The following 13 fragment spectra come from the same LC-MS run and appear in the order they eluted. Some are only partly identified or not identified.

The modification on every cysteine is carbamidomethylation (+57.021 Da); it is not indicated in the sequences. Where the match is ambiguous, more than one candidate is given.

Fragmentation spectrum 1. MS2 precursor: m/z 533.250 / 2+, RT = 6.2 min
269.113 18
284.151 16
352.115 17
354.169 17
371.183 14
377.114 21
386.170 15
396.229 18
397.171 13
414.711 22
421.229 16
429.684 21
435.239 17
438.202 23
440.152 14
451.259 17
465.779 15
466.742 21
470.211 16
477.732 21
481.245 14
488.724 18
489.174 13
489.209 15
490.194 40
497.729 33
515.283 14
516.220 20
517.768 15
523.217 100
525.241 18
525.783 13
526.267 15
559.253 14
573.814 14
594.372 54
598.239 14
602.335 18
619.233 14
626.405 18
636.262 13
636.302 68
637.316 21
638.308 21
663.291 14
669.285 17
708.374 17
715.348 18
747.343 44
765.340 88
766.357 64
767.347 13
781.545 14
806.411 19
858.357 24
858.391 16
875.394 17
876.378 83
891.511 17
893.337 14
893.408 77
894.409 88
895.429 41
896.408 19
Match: unknown

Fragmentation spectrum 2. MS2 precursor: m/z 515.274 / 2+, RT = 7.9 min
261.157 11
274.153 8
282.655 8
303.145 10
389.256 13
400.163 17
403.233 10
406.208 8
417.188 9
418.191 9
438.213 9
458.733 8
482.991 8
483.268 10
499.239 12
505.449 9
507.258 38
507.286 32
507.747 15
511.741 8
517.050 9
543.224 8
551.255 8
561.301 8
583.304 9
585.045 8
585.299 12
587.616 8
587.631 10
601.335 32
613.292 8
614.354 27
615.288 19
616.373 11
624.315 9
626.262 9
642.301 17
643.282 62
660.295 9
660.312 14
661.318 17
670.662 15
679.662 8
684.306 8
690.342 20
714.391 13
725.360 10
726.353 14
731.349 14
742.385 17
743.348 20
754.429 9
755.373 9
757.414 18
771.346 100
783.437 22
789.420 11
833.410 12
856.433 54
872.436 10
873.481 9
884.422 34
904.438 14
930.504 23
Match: unidentified

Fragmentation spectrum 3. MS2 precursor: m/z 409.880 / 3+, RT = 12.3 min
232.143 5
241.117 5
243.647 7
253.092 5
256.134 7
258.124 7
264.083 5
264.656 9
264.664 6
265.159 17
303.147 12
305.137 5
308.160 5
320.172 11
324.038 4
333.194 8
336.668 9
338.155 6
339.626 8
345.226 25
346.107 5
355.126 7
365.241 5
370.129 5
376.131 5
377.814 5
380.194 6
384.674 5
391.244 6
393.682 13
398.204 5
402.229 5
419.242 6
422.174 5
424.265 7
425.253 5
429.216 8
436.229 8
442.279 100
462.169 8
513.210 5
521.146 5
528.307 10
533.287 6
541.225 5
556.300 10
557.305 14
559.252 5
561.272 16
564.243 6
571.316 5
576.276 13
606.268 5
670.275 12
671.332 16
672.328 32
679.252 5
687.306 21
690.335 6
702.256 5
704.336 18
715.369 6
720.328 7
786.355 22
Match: unknown

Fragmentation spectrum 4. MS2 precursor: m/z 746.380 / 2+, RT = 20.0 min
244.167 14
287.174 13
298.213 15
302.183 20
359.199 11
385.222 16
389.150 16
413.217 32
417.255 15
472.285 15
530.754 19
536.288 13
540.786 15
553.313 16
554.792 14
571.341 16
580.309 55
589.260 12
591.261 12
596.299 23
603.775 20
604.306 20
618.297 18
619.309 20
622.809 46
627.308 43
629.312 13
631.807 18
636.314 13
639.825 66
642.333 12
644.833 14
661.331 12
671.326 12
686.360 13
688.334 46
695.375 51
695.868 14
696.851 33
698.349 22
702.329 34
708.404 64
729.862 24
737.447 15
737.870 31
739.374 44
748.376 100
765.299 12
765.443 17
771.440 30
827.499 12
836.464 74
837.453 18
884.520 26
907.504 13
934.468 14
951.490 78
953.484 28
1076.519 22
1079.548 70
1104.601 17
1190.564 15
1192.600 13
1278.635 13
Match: VNAQQDAGKYEIR
Reliability: 98%
Chemical formula: C63H102N20O22
Theoretical neutral mass: 1490.7478 Da
Matched intensity: 37%
Peak assignments:
244.167 14 n/a
287.174 13 n/a
298.213 15 n/a
302.183 20 n/a
359.199 11 n/a
385.222 16 a(4)
389.150 16 n/a
413.217 32 b(4)
417.255 15 n/a
472.285 15 n/a
530.754 19 n/a
536.288 13 n/a
540.786 15 n/a
553.313 16 n/a
554.792 14 n/a
571.341 16 n/a
580.309 55 y(4)
589.260 12 n/a
591.261 12 n/a
596.299 23 n/a
603.775 20 n/a
604.306 20 y(10)^2
618.297 18 n/a
619.309 20 n/a
622.809 46 n/a
627.308 43 n/a
629.312 13 n/a
631.807 18 n/a
636.314 13 n/a
639.825 66 y(11)^2
642.333 12 n/a
644.833 14 n/a
661.331 12 n/a
671.326 12 n/a
686.360 13 n/a
688.334 46 y(12)-NH3^2
695.375 51 n/a
695.868 14 n/a
696.851 33 y(12)^2
698.349 22 n/a
702.329 34 n/a
708.404 64 y(5)
729.862 24 n/a
737.447 15 n/a
737.870 31 precursor-NH3^2
739.374 44 n/a
748.376 100 n/a
765.299 12 n/a
765.443 17 n/a
771.440 30 n/a
827.499 12 n/a
836.464 74 y(7)
837.453 18 n/a
884.520 26 n/a
907.504 13 n/a
934.468 14 y(8)-NH3
951.490 78 y(8)
953.484 28 n/a
1076.519 22 n/a
1079.548 70 y(9)
1104.601 17 n/a
1190.564 15 n/a
1192.600 13 n/a
1278.635 13 y(11)

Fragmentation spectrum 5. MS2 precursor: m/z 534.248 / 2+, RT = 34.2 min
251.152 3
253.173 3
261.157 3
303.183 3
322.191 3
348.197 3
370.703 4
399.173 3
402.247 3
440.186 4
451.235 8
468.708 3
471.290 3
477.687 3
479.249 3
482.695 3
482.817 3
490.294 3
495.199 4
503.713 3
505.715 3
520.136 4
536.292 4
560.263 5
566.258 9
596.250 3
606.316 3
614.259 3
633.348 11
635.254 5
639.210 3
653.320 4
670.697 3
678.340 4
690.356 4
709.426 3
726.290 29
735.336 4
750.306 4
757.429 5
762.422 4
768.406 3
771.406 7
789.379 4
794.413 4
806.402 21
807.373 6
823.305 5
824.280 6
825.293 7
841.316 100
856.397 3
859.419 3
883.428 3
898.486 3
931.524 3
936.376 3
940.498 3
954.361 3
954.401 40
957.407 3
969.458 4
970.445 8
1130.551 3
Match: IIDCDEFR
Reliability: 98%
Chemical formula: C45H70N12O16S
Theoretical neutral mass: 1066.4753 Da
Matched intensity: 46%
Peak assignments:
251.152 3 n/a
253.173 3 n/a
261.157 3 n/a
303.183 3 n/a
322.191 3 y(2)
348.197 3 n/a
370.703 4 n/a
399.173 3 n/a
402.247 3 n/a
440.186 4 n/a
451.235 8 y(3)
468.708 3 n/a
471.290 3 n/a
477.687 3 n/a
479.249 3 n/a
482.695 3 n/a
482.817 3 n/a
490.294 3 n/a
495.199 4 n/a
503.713 3 n/a
505.715 3 n/a
520.136 4 int(DCDE)
536.292 4 n/a
560.263 5 n/a
566.258 9 y(4)
596.250 3 n/a
606.316 3 n/a
614.259 3 n/a
633.348 11 n/a
635.254 5 n/a
639.210 3 n/a
653.320 4 n/a
670.697 3 n/a
678.340 4 n/a
690.356 4 n/a
709.426 3 n/a
726.290 29 y(5)
735.336 4 n/a
750.306 4 n/a
757.429 5 n/a
762.422 4 n/a
768.406 3 n/a
771.406 7 n/a
789.379 4 n/a
794.413 4 n/a
806.402 21 n/a
807.373 6 n/a
823.305 5 y(6)-H2O
824.280 6 n/a
825.293 7 n/a
841.316 100 y(6)
856.397 3 n/a
859.419 3 n/a
883.428 3 n/a
898.486 3 n/a
931.524 3 n/a
936.376 3 n/a
940.498 3 n/a
954.361 3 n/a
954.401 40 y(7)
957.407 3 n/a
969.458 4 n/a
970.445 8 n/a
1130.551 3 n/a

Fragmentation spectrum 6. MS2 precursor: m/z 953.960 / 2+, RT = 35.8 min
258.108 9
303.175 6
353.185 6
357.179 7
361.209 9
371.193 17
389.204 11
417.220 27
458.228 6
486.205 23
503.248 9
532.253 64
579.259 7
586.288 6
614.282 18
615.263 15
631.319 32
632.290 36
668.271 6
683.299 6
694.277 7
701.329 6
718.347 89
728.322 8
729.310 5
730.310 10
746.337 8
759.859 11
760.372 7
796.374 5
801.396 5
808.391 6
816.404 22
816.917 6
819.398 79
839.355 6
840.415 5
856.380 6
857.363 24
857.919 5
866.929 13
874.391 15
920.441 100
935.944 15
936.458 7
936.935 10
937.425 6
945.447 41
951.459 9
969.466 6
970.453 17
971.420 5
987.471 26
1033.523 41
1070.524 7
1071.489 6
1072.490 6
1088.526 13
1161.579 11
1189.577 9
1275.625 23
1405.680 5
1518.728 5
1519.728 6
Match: unknown

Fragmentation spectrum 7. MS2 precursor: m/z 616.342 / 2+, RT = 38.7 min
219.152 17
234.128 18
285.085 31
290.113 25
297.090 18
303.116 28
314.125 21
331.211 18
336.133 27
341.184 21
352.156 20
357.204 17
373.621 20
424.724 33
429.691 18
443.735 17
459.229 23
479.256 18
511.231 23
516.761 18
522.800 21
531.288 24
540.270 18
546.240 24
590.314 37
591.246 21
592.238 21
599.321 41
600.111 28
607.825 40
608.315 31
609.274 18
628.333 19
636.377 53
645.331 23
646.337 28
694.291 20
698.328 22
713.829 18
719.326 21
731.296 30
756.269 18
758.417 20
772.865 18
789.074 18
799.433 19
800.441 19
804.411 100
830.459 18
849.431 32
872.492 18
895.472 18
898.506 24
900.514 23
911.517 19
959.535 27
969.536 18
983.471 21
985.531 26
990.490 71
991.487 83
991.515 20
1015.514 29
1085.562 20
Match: no peptide assigned

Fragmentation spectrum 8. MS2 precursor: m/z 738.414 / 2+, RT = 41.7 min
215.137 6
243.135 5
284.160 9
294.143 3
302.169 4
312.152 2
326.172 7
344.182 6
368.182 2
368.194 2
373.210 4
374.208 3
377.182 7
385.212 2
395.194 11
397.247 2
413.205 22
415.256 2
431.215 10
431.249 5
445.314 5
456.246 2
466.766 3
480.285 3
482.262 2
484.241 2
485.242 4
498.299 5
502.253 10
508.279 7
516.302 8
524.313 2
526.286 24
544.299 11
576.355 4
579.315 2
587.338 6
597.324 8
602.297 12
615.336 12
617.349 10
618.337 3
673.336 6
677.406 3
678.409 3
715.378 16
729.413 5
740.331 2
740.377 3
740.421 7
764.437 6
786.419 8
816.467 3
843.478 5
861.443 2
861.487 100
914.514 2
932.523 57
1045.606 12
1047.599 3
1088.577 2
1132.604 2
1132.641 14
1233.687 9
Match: TIESIAPVHIGNPK
Reliability: 75%
Other possibilities: other (confidence 25%)
Peak assignments:
215.137 6 b(2)
243.135 5 n/a
284.160 9 n/a
294.143 3 n/a
302.169 4 n/a
312.152 2 n/a
326.172 7 b(3)-H2O
344.182 6 b(3)
368.182 2 n/a
368.194 2 n/a
373.210 4 n/a
374.208 3 y(7)-NH3^2
377.182 7 n/a
385.212 2 n/a
395.194 11 n/a
397.247 2 n/a
413.205 22 b(4)-H2O
415.256 2 n/a
431.215 10 b(4)
431.249 5 y(8)^2
445.314 5 n/a
456.246 2 n/a
466.766 3 y(9)^2
480.285 3 n/a
482.262 2 n/a
484.241 2 n/a
485.242 4 n/a
498.299 5 n/a
502.253 10 n/a
508.279 7 n/a
516.302 8 a(5)
524.313 2 n/a
526.286 24 b(5)-H2O
544.299 11 b(5)
576.355 4 n/a
579.315 2 n/a
587.338 6 a(6)
597.324 8 b(6)-H2O
602.297 12 n/a
615.336 12 b(6)
617.349 10 n/a
618.337 3 n/a
673.336 6 n/a
677.406 3 n/a
678.409 3 n/a
715.378 16 n/a
729.413 5 precursor-H2O^2
740.331 2 n/a
740.377 3 n/a
740.421 7 n/a
764.437 6 y(7)
786.419 8 n/a
816.467 3 n/a
843.478 5 n/a
861.443 2 n/a
861.487 100 y(8)
914.514 2 n/a
932.523 57 y(9)
1045.606 12 y(10)
1047.599 3 n/a
1088.577 2 n/a
1132.604 2 n/a
1132.641 14 y(11)
1233.687 9 n/a

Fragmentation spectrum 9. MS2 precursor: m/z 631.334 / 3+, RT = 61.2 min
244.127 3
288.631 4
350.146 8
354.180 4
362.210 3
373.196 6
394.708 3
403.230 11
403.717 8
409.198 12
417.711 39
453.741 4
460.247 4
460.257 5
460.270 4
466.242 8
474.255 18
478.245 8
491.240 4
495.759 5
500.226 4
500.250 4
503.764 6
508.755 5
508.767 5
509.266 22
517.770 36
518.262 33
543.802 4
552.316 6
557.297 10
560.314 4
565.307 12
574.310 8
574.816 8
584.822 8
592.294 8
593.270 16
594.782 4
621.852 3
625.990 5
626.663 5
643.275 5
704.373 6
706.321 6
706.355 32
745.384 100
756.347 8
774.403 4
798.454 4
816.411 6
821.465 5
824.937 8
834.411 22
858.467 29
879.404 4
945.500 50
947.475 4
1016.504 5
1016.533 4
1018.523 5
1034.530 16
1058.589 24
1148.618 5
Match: TCM(ox)RRLLSLCDLPLK
Reliability: 65%
Other possibilities: other (confidence 35%)
Peak assignments:
244.127 3 n/a
288.631 4 n/a
350.146 8 n/a
354.180 4 n/a
362.210 3 n/a
373.196 6 y(6)^2
394.708 3 n/a
403.230 11 n/a
403.717 8 n/a
409.198 12 b(6)-NH3^2
417.711 39 b(6)^2
453.741 4 n/a
460.247 4 int(M(ox)RR)
460.257 5 n/a
460.270 4 n/a
466.242 8 n/a
474.255 18 b(7)^2
478.245 8 n/a
491.240 4 n/a
495.759 5 n/a
500.226 4 n/a
500.250 4 n/a
503.764 6 n/a
508.755 5 b(8)-H2O^2
508.767 5 n/a
509.266 22 n/a
517.770 36 b(8)^2
518.262 33 n/a
543.802 4 n/a
552.316 6 n/a
557.297 10 n/a
560.314 4 n/a
565.307 12 b(9)-H2O^2
574.310 8 b(9)^2
574.816 8 b(9)^2 iso1
584.822 8 n/a
592.294 8 n/a
593.270 16 n/a
594.782 4 n/a
621.852 3 n/a
625.990 5 n/a
626.663 5 n/a
643.275 5 n/a
704.373 6 n/a
706.321 6 n/a
706.355 32 n/a
745.384 100 y(6)
756.347 8 n/a
774.403 4 n/a
798.454 4 n/a
816.411 6 b(6)-H2O
821.465 5 n/a
824.937 8 n/a
834.411 22 b(6)
858.467 29 y(7)
879.404 4 n/a
945.500 50 y(8)
947.475 4 b(7)
1016.504 5 b(8)-H2O
1016.533 4 n/a
1018.523 5 n/a
1034.530 16 b(8)
1058.589 24 y(9)
1148.618 5 n/a

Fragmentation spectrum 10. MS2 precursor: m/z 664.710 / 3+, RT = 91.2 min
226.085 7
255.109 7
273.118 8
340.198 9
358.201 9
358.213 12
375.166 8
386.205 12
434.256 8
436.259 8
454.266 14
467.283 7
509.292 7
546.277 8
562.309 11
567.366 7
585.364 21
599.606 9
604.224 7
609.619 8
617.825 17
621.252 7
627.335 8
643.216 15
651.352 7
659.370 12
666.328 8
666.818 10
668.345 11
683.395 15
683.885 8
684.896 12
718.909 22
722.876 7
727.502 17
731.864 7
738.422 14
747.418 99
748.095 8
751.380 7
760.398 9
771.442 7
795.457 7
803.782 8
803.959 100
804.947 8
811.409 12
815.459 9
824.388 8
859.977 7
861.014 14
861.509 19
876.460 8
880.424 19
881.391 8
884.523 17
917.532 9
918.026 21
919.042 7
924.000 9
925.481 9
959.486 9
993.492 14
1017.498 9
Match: no reliable match

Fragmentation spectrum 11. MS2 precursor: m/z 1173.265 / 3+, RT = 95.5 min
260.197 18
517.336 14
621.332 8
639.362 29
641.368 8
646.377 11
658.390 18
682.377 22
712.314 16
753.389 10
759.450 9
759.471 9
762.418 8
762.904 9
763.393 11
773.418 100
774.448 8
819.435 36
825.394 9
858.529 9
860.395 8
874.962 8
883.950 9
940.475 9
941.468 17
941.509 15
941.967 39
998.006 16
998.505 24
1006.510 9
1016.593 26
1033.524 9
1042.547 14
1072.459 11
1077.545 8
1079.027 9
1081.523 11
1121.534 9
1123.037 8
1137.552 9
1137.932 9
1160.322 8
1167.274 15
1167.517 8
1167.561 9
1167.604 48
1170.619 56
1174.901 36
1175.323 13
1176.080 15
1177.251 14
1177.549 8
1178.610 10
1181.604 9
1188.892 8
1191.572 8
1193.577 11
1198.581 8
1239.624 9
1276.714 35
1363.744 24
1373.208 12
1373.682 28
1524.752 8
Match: LFIGNLDPSTQPEELNELCSPFGTVLEASVIK
Reliability: 90%
Chemical formula: C157H249N37O52S
Theoretical neutral mass: 3516.7698 Da
Matched intensity: 30%
Peak assignments:
260.197 18 y(2)
517.336 14 y(5)
621.332 8 n/a
639.362 29 n/a
641.368 8 b(6)-NH3
646.377 11 y(6)
658.390 18 b(6)
682.377 22 n/a
712.314 16 int(PEELNE)
753.389 10 n/a
759.450 9 n/a
759.471 9 y(7)
762.418 8 n/a
762.904 9 n/a
763.393 11 n/a
773.418 100 b(7)
774.448 8 n/a
819.435 36 n/a
825.394 9 n/a
858.529 9 y(8)
860.395 8 n/a
874.962 8 n/a
883.950 9 n/a
940.475 9 b(9)-NH3
941.468 17 n/a
941.509 15 n/a
941.967 39 n/a
998.006 16 n/a
998.505 24 n/a
1006.510 9 n/a
1016.593 26 y(10)
1033.524 9 n/a
1042.547 14 n/a
1072.459 11 n/a
1077.545 8 n/a
1079.027 9 n/a
1081.523 11 n/a
1121.534 9 n/a
1123.037 8 n/a
1137.552 9 n/a
1137.932 9 n/a
1160.322 8 n/a
1167.274 15 precursor-H2O^3
1167.517 8 n/a
1167.561 9 n/a
1167.604 48 precursor-NH3^3
1170.619 56 n/a
1174.901 36 n/a
1175.323 13 n/a
1176.080 15 n/a
1177.251 14 n/a
1177.549 8 n/a
1178.610 10 n/a
1181.604 9 n/a
1188.892 8 n/a
1191.572 8 n/a
1193.577 11 n/a
1198.581 8 n/a
1239.624 9 n/a
1276.714 35 n/a
1363.744 24 n/a
1373.208 12 y(25)^2
1373.682 28 n/a
1524.752 8 n/a

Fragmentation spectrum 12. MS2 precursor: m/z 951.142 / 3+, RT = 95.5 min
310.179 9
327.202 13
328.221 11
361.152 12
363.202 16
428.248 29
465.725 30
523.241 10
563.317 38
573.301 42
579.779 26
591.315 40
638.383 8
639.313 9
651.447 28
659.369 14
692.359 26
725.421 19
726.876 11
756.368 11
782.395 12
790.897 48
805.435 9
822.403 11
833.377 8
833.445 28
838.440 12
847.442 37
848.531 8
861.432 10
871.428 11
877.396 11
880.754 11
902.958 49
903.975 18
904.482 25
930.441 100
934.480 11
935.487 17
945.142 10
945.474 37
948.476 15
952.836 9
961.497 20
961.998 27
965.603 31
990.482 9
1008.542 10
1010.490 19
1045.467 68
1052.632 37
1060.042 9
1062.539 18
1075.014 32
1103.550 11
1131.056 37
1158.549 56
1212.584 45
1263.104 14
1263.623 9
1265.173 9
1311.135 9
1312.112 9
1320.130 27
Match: unassigned

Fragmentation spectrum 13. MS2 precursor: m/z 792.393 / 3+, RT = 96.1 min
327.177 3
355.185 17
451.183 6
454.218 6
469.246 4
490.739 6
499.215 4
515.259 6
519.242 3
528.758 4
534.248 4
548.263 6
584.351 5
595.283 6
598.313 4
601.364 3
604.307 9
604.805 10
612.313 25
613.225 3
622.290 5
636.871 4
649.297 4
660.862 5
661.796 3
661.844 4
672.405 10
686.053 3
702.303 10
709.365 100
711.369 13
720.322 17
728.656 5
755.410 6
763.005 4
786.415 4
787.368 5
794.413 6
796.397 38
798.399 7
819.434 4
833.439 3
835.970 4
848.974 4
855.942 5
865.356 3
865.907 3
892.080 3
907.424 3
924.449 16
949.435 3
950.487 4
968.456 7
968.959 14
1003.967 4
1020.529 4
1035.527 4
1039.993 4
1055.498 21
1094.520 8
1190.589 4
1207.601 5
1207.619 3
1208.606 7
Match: no reliable match

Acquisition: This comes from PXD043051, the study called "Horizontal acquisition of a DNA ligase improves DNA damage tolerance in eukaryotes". Species sampled: Adineta vaga. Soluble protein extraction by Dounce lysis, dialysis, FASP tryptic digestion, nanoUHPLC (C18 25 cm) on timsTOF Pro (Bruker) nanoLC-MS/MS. Conditions of this sample: material: whole animal soluble protein extract. Enzyme used for proteolysis: trypsin. Instrument = timsTOF Pro.